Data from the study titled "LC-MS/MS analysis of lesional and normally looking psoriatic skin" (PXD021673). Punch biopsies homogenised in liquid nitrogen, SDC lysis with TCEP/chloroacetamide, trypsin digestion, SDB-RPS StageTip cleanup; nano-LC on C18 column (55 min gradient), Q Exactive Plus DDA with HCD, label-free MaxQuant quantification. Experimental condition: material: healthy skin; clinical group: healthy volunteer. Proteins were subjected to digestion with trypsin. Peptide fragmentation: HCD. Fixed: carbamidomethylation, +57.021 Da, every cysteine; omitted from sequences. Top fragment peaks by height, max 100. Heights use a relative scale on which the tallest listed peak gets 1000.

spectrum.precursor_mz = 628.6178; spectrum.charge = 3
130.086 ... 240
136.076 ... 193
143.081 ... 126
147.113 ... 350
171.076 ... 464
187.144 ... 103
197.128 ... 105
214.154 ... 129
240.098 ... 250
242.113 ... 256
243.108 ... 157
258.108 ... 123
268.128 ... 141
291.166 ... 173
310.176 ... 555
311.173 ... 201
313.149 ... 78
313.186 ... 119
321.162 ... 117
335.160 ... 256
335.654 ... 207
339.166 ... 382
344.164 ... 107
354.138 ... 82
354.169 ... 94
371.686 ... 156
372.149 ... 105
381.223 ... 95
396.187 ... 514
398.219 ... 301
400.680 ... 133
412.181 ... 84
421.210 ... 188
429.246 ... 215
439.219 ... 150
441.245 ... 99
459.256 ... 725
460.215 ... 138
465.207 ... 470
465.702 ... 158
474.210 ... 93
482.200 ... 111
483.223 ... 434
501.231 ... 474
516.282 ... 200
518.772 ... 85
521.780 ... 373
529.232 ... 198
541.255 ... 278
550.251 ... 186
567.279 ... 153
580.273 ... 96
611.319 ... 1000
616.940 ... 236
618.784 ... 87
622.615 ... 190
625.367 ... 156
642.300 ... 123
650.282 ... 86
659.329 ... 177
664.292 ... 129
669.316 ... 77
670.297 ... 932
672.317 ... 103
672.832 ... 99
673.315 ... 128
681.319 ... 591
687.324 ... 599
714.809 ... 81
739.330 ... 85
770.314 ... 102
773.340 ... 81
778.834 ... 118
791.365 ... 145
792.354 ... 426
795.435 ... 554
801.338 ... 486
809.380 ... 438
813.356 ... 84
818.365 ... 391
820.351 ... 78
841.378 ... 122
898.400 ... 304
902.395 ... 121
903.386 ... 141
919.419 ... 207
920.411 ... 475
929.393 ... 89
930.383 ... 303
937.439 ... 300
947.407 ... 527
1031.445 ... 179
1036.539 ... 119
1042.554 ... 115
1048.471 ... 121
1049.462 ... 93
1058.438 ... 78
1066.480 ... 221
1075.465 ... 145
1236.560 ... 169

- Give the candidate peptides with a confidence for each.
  {"QLRCEMEQQNQEYK": "confident, 99%"}

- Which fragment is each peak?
  b5-NH3 = 670.297 | b5 = 687.324 | y5 = 681.319 | y2 = 310.176 | b7 = 947.407 | y6-H2O++ = 396.187 | b6-NH3 = 801.338 | y7-NH3 = 920.411 | b7-H2O++ = 465.207 | y6 = 809.380 | y6-NH3 = 792.354 | b6 = 818.365 | y1 = 147.113 | b7-NH3 = 930.383 | y7 = 937.439 | b4-NH3 = 541.255 | b5-H2O++ = 335.160 | int EQ-H2O = 240.098 | y1-NH3 = 130.086 | y8 = 1066.480 | b5-NH3++ = 335.654 | y7-H2O = 919.419 | b8-H2O++ = 529.232 | Imm-Y = 136.076 | prec-H2O+++ = 622.615 | y3-H2O = 421.210 | y4-NH3 = 550.251 | a5 = 659.329 | int QN = 243.108 | y4 = 567.279 | y3 = 439.219 | y6-H2O = 791.365 | b8 = 1075.465 | y7-H2O++ = 460.215 | b6-H2O++ = 400.680 | a2 = 214.154 | y5-NH3 = 664.292 | int EQ = 258.108 | y8-H2O = 1048.471 | b12-H2O++ = 778.834 | b5++ = 344.164 | int NQE = 372.149 | b3-NH3 = 381.223 | y8-NH3 = 1049.462 | b7++ = 474.210 | b7-H2O = 929.393 | b10-H2O++ = 650.282 | b11-NH3++ = 714.809 | b8-NH3 = 1058.438 | b5-H2O = 669.316